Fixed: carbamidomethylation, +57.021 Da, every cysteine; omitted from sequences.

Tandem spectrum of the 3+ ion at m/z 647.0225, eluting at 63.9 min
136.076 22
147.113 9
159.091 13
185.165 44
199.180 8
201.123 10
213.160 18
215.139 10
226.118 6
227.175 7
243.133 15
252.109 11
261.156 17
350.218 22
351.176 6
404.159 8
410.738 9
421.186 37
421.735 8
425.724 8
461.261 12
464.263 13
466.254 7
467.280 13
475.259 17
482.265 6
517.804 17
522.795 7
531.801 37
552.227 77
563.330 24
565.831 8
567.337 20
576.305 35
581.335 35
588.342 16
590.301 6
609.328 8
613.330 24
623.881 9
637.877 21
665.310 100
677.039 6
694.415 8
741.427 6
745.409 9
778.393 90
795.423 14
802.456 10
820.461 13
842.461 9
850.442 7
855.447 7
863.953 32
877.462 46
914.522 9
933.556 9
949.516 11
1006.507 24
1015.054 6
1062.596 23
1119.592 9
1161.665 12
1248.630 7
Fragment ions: y1 at 147.113, a2 at 185.165, LL-CO internal at 199.180, b2 at 213.160, EL-CO internal at 215.139, LL internal at 227.175, EL internal at 243.133, HN internal at 252.109, y2 at 261.156, b3 at 350.218, VHN internal at 351.176, y3-NH3 at 404.159, b7²⁺ at 410.738, y3 at 421.186, b4 at 464.263, b8²⁺ at 467.280, b9-H2O²⁺ at 522.795, b9²⁺ at 531.801, y4 at 552.227, b5 at 563.330, y14³⁺ at 576.305, b10²⁺ at 581.335, y15³⁺ at 609.328, b11²⁺ at 637.877, y5 at 665.310, b12²⁺ at 694.415, y6 at 778.393, y13²⁺ at 795.423, b7-H2O at 802.456, b7 at 820.461, y14-NH3²⁺ at 855.447, y14²⁺ at 863.953, y7 at 877.462, b8 at 933.556, y8 at 1006.507, b9 at 1062.596, y9 at 1119.592, b10 at 1161.665, y10 at 1248.630
Suggested sequence: LVHNVKELEVLLMCNK
Match probability: 0.99
Next best: -
Formula: C85H147N23O24S2
Mass error: +1.3 ppm
Explained intensity: 77%
Backbone bonds with an ion: 15 of 15
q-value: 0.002
From protein: Large ribosomal subunit protein eL32 (RPL32, P62910)
Position in protein: 78-93
Organism: Homo sapiens
Observed mass: 1938.046 Da
Specificity: one end was not made by the enzyme

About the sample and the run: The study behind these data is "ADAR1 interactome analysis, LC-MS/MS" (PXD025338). Sampled organism(s): Homo sapiens. The study examines how the E3 ubiquitin ligase SMURF2 regulates the RNA editing enzyme ADAR1p110 and its protein-protein interactions. Tagged ADAR1p110 or MYC-tagged proteins were immunoprecipitated from transduced HEK-293T cells and the co-purified proteins were identified by LC-MS/MS. Sample details: strain: HEK-293T; material: cells. Protease for the digest: trypsin. Data were collected with HCD fragmentation on Q Exactive.